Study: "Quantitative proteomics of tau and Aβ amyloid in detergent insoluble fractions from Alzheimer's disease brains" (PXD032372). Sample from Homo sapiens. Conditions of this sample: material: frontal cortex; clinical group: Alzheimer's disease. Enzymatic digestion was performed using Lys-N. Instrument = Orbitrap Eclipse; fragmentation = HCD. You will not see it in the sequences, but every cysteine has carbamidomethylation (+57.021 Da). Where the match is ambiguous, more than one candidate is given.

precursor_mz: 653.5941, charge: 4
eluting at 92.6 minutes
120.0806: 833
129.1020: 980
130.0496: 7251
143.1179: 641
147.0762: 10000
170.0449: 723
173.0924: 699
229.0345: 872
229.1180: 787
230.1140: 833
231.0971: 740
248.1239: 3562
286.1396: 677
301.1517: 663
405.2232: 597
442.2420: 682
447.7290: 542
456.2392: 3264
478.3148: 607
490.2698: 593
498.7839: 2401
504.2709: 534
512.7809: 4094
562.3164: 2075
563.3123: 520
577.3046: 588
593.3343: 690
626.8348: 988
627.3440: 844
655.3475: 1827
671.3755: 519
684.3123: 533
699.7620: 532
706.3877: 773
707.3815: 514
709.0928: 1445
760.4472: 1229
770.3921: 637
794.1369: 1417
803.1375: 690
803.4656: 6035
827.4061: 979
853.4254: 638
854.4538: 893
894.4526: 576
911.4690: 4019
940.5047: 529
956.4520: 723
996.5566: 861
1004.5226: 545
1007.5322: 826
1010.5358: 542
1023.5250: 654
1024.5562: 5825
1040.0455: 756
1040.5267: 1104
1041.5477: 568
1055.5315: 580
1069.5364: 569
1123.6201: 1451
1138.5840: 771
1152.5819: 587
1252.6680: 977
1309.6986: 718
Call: KVIHDNFGIVEGLM(ox)TTVHAITATQ
Assignment confidence: near certain, 99%
Precursor mass error: -0.1 ppm; Intensity explained: 67%; Bond coverage: 13 of 23; Protein match: Glyceraldehyde-3-phosphate dehydrogenase (GAPDH, P04406); Position in protein: 162-185; Organism: Homo sapiens; Precursor neutral mass: 2610.347 Da
Explained peaks:
- y_1, 147.0762
- y_2, 248.1239
- b_4, 478.3148
- b_5, 593.3343
- b_6, 707.3815
- b_7, 854.4538
- b_8, 911.4690
- b_8(2+), 456.2392
- b_9, 1024.5562
- b_9(2+), 512.7809
- b_10, 1123.6201
- b_10(2+), 562.3164
- b_11, 1252.6680
- b_11(2+), 626.8348
- b_12, 1309.6986
- b_12(2+), 655.3475
- b_18(2+), 1004.5226
- b_19(2+), 1040.0455
- y_1-17, 130.0496
- y_2-18, 230.1140
- y_2-17, 231.0971
- y_3-18, 301.1517
- b_8-17, 894.4526
- b_8-17(2+), 447.7290
- b_9-17, 1007.5322
- b_9-17(2+), 504.2709
- b_15-17(2+), 827.4061
- b_21-17(2+), 1138.5840
- a_9, 996.5566
- int. TA, 173.0924
- int. VE, 229.1180
- int. VEG, 286.1396
- imm(F), 120.0806